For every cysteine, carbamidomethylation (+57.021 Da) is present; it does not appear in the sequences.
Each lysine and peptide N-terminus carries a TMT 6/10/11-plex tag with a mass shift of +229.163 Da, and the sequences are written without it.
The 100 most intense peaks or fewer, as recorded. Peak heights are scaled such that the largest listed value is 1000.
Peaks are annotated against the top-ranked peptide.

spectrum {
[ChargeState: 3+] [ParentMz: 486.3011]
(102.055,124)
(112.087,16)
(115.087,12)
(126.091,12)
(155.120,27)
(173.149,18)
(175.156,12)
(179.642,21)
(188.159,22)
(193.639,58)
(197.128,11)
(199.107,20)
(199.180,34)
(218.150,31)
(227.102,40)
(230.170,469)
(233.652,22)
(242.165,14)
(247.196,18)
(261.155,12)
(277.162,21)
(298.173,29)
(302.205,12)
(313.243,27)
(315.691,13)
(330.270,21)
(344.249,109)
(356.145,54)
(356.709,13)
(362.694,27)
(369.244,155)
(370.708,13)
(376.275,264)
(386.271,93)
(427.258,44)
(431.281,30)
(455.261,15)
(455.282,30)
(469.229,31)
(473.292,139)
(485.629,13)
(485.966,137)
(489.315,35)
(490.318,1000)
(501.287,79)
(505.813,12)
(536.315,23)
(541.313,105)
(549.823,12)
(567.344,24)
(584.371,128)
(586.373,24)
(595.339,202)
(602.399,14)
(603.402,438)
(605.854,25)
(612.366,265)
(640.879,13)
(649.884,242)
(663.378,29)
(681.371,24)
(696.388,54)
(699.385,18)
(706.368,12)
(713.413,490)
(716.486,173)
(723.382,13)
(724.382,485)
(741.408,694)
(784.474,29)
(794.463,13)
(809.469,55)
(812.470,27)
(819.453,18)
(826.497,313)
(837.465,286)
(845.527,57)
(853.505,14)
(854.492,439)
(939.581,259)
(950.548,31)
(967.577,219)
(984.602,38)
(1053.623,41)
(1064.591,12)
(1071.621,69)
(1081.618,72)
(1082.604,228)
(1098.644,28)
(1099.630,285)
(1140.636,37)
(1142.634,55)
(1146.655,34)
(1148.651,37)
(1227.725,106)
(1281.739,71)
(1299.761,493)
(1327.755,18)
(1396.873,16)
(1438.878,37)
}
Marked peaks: 376.275 [y1 +K], 490.318 [y2 +N], 603.402 [y3 +I], 302.205 [y3 2+], 716.486 [y4 +L], 845.527 [y5 +E], 1071.621 [y7 +PE], 536.315 [y7 2+], 386.271 [b1 +R], 193.639 [b1 2+], 242.165 [b2 2+ +P], 612.366 [b3 +E], 741.408 [b4 +E], 854.492 [b5 +L], 967.577 [b6 +I], 1081.618 [b7 +N], 541.313 [b7 2+], 473.292 [y2-NH3], 586.373 [y3-NH3], 233.652 [b2-NH3 2+], 595.339 [b3-NH3], 298.173 [b3-NH3 2+], 724.382 [b4-NH3], 362.694 [b4-NH3 2+], 837.465 [b5-NH3], 950.548 [b6-NH3], 1064.591 [b7-NH3], 584.371 [a3], 713.413 [a4], 826.497 [a5], 939.581 [a6], 1053.623 [a7], 199.107 [PE-CO internal], 227.102 [PE internal], 356.145 [PEE internal], 469.229 [PEEL internal], 102.055 [E immonium], 112.087 [R-NH3 immonium], 230.170 [whole tag]
Peptide matches: {"RPEELINK": "99%"}
Calculated monoisotopic mass: 1455.8815 Da; Error: -0.0 ppm; Cleavages seen: 7 of 7; Residues whose order the peaks leave open: none

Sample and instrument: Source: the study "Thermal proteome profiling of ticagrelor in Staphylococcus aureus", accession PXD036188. The sample analysed here came from Staphylococcus aureus. Experimental condition: tmt mix: ticagrelor doses and temperatures (2D thermal proteome profiling). enzyme=trypsin. Mass spectrometer: Q Exactive.